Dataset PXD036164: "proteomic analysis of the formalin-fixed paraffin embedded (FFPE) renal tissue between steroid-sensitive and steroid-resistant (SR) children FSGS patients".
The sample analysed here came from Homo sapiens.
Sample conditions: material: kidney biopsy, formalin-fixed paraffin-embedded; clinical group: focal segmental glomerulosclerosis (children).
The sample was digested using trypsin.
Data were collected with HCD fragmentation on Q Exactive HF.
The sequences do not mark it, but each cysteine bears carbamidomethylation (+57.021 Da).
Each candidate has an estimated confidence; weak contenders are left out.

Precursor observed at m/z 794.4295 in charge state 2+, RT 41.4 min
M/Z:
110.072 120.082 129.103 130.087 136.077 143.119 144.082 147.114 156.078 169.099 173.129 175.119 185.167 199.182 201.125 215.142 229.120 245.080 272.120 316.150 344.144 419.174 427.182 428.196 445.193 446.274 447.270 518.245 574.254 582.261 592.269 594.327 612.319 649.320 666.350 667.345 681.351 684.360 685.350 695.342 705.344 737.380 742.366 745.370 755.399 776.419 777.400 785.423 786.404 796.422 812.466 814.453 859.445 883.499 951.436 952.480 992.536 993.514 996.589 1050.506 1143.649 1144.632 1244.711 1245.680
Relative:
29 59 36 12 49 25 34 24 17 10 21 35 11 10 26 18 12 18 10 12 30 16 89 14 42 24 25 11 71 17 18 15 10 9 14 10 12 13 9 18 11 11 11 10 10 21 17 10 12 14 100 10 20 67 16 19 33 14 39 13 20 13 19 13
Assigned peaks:
147.11,y1
812.47,y7
883.50,y8
996.59,y9
1143.65,y10
1244.71,y11
245.08,b2
344.14,b3
445.19,b4
592.27,b5
705.34,b6
129.10,y1-H2O
130.09,y1-NH3
427.18,b4-H2O
574.25,b5-H2O
316.15,a3
785.42,p-H2O 2+
169.10,AP internal
173.13,VT-CO internal
201.13,VT internal
229.12,EV internal
120.08,F immonium
Plausible peptides:
1) [+27.9949]-SEVTFLAPVTRPDK (90%)
Calculated monoisotopic mass: 1586.8304 Da; Intensity explained: 51%; Bond coverage: 7 of 13; Observed mass: 1586.844 Da; Order taken from the database: S1-E2, P8-D13